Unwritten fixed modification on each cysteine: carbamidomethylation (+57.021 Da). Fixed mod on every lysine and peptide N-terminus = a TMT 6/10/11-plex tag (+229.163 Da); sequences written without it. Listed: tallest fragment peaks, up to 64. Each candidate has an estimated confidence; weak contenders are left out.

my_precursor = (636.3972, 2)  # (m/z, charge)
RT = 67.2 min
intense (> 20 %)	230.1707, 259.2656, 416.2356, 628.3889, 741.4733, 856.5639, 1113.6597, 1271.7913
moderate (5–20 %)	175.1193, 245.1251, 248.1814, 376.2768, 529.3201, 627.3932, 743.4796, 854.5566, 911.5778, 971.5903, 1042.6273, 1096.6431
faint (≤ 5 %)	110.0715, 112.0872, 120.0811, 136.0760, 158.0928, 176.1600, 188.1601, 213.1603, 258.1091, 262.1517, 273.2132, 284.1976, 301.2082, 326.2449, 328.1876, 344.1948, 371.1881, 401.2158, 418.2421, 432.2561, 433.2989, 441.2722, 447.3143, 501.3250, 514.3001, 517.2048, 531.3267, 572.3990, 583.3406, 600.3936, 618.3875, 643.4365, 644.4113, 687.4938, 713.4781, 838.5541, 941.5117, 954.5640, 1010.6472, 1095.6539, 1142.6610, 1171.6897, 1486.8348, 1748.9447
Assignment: ADIVLIGVSR
Certainty: near certain
Formula: C54[13C]4H103N14[15N]O16 | Mass error: -1.0 ppm | Explained intensity: 62% | Bond coverage: 9 of 9 | Protein match: Putative pyruvate, phosphate dikinase regulatory protein (yqfL, P54470) | Residues: 145-154 | Precursor neutral mass: 1270.780 Da
Peak annotations:
- 112.0872: imm. R-17
- 158.0928: y(1)-17
- 175.1193: y(1)
- 230.1707: whole tag
- 245.1251: y(2)-17
- 262.1517: y(2)
- 273.2132: a(1)
- 284.1976: internal LIG
- 301.2082: b(1)
- 326.2449: internal IVL
- 328.1876: internal DIV
- 344.1948: y(3)-17
- 401.2158: y(4)-17
- 416.2356: b(2)
- 418.2421: y(4)
- 441.2722: internal DIVL
- 501.3250: a(3)
- 514.3001: y(5)-17
- 529.3201: b(3)
- 531.3267: y(5)
- 600.3936: a(4)
- 627.3932: precursor-18(2+)
- 628.3889: b(4)
- 644.4113: y(6)
- 713.4781: a(5)
- 741.4733: b(5)
- 743.4796: y(7)
- 838.5541: y(8)-18
- 854.5566: b(6)
- 856.5639: y(8)
- 911.5778: b(7)
- 954.5640: y(9)-17
- 971.5903: y(9)
- 1010.6472: b(8)
- 1271.7913: precursor

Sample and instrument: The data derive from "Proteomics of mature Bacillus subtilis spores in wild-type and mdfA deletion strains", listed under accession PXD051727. Taxon: Bacillus subtilis PY79. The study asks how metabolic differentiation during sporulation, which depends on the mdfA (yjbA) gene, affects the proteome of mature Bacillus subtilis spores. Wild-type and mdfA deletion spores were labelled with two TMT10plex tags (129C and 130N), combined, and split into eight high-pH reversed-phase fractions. Recorded for this sample: strain: PY79; material: mature spores; extract: high pH reversed-phase peptide fraction; fraction: 6. Enzyme used for proteolysis: trypsin. Acquisition instrument: Orbitrap Fusion.